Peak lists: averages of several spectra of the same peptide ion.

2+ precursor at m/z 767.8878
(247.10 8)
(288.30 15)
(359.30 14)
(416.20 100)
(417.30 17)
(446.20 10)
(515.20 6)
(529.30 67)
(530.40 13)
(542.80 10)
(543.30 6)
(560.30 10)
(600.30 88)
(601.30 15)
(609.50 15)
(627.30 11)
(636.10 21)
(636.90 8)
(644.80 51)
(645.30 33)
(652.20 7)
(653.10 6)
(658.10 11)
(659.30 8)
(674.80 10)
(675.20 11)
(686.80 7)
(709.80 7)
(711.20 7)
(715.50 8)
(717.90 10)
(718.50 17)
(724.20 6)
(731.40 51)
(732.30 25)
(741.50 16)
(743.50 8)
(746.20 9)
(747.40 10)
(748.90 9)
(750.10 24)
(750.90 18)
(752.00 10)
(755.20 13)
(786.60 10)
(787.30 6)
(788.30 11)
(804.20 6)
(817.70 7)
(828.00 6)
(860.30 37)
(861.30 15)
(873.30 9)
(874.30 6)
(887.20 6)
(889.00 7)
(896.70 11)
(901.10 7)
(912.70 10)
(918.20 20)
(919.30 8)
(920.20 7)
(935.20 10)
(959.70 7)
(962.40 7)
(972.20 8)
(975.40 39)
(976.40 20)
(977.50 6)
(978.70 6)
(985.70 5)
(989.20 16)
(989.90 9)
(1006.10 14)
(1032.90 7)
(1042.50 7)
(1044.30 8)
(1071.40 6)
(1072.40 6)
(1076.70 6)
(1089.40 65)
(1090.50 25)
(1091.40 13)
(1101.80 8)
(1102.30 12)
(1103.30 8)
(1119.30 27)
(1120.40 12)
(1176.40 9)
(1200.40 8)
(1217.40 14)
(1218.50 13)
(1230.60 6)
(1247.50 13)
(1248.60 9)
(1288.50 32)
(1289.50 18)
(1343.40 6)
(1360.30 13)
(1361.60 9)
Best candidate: VFAQNDEMALGALR (0.99)
Formula: C66H107N19O21S; Backbone bonds with an ion: 12 of 13; From protein: Ribose import binding protein RbsB (rbsB, P02925); Location: 211-224; Order not fixed by the main ion series: L13-R14
Marked peaks:
247.10 → b(2)
359.30 → y(3)
416.20 → y(4)
417.30 → y(4) 13C
446.20 → b(4)
529.30 → y(5)
530.40 → y(5) 13C
543.30 → b(5)-NH3
560.30 → b(5)
600.30 → y(6)
601.30 → y(6) 13C
609.50 → y(11)^2
644.80 → y(12)^2
658.10 → b(6)-NH3
675.20 → b(6)
718.50 → y(13)^2
731.40 → y(7)
732.30 → y(7) 13C
787.30 → b(7)-NH3
804.20 → b(7)
860.30 → y(8)
861.30 → y(8) 13C
918.20 → b(8)-NH3
919.30 → b(8)-NH3 13C
935.20 → b(8)
975.40 → y(9)
976.40 → y(9) 13C
1071.40 → y(10)-H2O
1089.40 → y(10)
1090.50 → y(10) 13C
1119.30 → b(10)
1120.40 → b(10) 13C
1176.40 → b(11)
1200.40 → y(11)-NH3
1217.40 → y(11)
1218.50 → y(11) 13C
1230.60 → b(12)-NH3
1247.50 → b(12)
1248.60 → b(12) 13C
1288.50 → y(12)
1289.50 → y(12) 13C

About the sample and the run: Source organism: Escherichia coli. Fragmentation was carried out by CID. Low-resolution MS/MS; allow 0.5 m/z on fragment masses.